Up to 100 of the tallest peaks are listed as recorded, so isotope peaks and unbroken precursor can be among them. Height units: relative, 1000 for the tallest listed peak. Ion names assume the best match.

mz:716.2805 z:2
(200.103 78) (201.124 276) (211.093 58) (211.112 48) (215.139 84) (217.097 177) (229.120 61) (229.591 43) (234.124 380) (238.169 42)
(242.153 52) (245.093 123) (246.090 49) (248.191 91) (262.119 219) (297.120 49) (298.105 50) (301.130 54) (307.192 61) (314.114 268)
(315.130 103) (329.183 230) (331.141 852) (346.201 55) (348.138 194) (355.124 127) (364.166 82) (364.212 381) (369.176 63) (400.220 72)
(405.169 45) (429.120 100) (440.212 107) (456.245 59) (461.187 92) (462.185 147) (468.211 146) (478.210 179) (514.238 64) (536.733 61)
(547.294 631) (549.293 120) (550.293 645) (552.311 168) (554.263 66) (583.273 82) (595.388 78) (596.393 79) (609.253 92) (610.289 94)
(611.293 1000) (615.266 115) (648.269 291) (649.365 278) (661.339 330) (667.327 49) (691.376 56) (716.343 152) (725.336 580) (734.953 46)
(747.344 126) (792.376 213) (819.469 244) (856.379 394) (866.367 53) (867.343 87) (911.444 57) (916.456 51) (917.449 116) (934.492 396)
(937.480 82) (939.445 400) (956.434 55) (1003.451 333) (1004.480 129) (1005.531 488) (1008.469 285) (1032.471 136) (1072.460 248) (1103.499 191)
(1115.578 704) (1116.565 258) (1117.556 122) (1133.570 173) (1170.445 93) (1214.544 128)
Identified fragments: 234.124 -> a2, 245.093 -> b2-17, 262.119 -> b2, 331.141 -> b3-98, 429.120 -> b3, 478.210 -> b4-98, 514.238 -> y4, 536.733 -> y9-98^2+, 547.294 -> y5-64, 609.253 -> b5-98, 611.293 -> y5, 661.339 -> y6-64, 725.336 -> y6, 792.376 -> y7-64, 856.379 -> y7, 939.445 -> y8-64, 1003.451 -> y8, 1072.460 -> y9-98, 1170.445 -> y9
Match: NFS(+79.97)FMNPGM(+15.99)ER(+6.02), firm, 99%
Elemental formula: C51[13C]6H85N16O21PS2
Matched intensity: 39%
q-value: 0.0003
Protein match: Protein kinase C theta type (PRKCQ, Q04759)
Protein positions: 693-703
Precursor neutral mass: 1430.546 Da

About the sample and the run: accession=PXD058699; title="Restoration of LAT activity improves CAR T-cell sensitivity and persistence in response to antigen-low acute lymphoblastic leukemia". The sample material stems from Homo sapiens. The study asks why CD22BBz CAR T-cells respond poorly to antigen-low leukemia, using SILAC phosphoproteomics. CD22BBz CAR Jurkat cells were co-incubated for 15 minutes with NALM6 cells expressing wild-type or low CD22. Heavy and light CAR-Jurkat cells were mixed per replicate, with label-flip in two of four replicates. Protein digestion was performed with trypsin. Spectra were acquired on Q Exactive HF-X. Multiply charged fragments may be listed at their singly charged m/z, since the data were charge-deconvoluted.